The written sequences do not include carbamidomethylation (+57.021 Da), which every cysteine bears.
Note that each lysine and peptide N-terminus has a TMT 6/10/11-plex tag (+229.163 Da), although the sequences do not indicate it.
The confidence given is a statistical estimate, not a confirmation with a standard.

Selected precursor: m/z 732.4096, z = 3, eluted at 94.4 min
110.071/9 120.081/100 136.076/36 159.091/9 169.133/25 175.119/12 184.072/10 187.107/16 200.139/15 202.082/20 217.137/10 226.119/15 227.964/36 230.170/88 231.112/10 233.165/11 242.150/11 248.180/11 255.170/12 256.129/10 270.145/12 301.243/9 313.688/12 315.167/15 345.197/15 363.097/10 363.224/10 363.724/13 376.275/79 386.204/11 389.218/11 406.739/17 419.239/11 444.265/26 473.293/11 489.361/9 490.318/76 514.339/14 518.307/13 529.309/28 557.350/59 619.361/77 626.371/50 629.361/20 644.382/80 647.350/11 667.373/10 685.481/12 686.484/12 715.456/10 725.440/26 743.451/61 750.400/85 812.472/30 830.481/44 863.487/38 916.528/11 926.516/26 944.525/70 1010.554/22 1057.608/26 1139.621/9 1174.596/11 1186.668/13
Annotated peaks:
376.275: y1 +K
490.318: y2 +N
619.361: y3 +E
750.400: y4 +M
863.487: y5 +L
1010.554: y6 +F
345.197: b1 +D
444.265: b2 +V
557.350: b3 +L
644.382: b4 +S
743.451: b5 +V
830.481: b6 +S
944.525: b7 +N
1057.608: b8 +L
473.293: y2-NH3
626.371: b4-H2O
725.440: b5-H2O
812.472: b6-H2O
926.516: b7-H2O
715.456: a5
916.528: a7
184.072: int(SN-H2O)
187.107: int(SV)
202.082: int(SN)
242.150: int(LQ)
315.167: int(SNL)
389.218: int(LQF)
120.081: imm(F)
230.170: cleaved tag
Hits:
  DVLSVSNLQFLMENK (confident)
Modified residues: only the fixed ones; Mass error: -0.2 ppm; Matched intensity: 71%; Cleavages seen: 14 of 14; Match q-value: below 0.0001; Source protein: Signal recognition particle 19 kDa protein (Srp19, P49963); Species: Drosophila melanogaster; Neutral mass: 2194.207 Da; Residues whose order the peaks leave open: none

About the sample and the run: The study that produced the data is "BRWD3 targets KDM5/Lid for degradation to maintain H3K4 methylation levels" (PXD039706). The sample under study is from Drosophila melanogaster. Sample conditions: material: embryos; time: 18-24 h after egg laying; extract: anti-HA immunoprecipitation; mixed conditions: BRWD3-HA IP and Oregon-R control IP, 3 replicates each. Proteins were proteolysed with trypsin. Fragmentation was carried out by HCD, with Orbitrap Fusion as the instrument.